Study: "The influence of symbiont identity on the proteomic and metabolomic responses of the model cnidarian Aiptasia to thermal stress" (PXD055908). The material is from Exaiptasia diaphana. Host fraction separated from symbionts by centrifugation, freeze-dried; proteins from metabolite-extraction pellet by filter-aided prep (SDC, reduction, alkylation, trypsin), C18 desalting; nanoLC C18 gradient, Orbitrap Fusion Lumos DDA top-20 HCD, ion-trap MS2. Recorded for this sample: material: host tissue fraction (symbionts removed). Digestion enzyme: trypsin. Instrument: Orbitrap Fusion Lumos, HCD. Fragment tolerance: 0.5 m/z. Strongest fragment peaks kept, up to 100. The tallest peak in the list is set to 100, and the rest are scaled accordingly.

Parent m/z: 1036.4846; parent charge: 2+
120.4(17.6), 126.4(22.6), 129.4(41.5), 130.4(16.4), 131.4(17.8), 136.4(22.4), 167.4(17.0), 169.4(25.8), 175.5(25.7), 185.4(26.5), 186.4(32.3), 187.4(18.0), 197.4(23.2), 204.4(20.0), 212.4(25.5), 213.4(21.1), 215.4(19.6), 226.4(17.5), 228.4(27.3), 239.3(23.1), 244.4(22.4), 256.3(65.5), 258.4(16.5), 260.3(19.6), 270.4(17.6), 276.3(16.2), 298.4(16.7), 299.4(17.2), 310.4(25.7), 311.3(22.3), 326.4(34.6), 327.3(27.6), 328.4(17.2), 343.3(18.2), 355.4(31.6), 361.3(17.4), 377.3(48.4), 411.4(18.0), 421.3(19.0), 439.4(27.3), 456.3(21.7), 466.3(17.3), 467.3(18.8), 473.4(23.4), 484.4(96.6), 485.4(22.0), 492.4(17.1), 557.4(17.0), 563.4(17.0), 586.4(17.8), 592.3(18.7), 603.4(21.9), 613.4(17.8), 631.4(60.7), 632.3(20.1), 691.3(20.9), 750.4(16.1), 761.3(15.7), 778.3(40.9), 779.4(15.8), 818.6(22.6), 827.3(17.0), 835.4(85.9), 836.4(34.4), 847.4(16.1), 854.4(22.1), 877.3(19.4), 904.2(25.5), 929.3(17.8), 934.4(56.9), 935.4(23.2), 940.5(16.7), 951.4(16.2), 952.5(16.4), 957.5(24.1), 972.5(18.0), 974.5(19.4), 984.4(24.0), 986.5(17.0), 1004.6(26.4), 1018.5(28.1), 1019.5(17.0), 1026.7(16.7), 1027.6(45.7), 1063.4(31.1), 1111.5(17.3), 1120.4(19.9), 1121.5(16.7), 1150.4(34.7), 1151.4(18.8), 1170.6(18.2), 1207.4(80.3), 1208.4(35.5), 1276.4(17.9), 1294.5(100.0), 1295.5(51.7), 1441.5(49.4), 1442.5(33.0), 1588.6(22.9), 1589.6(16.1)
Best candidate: [+57.0215]-TPVEFFSGSEVGSGAADTTR [55%] or TPVE[+57.0215]FFSGSEVGSGAADTTR [5%]
The peaks do not settle the modification site.
Observed mass: 2070.955 Da
Assignments, taking the likeliest candidate: 1294.5: y14, 484.4: b4, 835.4: y9, 1207.4: y13, 256.3: b2, 631.4: b5, 934.4: y10, 1295.5: y14 isotope, 1441.5: y15, 377.3: y3, 1027.6: precursor-H2O++, 778.3: y8 or b6, 1208.4: y13 isotope, 1150.4: y12, 836.4: y9 isotope, 1442.5: y15 isotope, 355.4: b3, 1063.4: y11, 957.5: y19++, 935.4: y10 isotope, 1588.6: y16, 485.4: b4 isotope, 603.4: a5, 456.3: a4, 691.3: y7, 632.3: b5 isotope, 1120.4: b10-H2O, 1151.4: y12 isotope, 613.4: b5-H2O, 466.3: b4-H2O, 492.4: y4, 563.4: y5, 1121.5: b10-H2O isotope, 276.3: y2, 847.4: b7-H2O, 1589.6: y16 isotope, 750.4: a6, 761.3: y8-NH3 or b6-NH3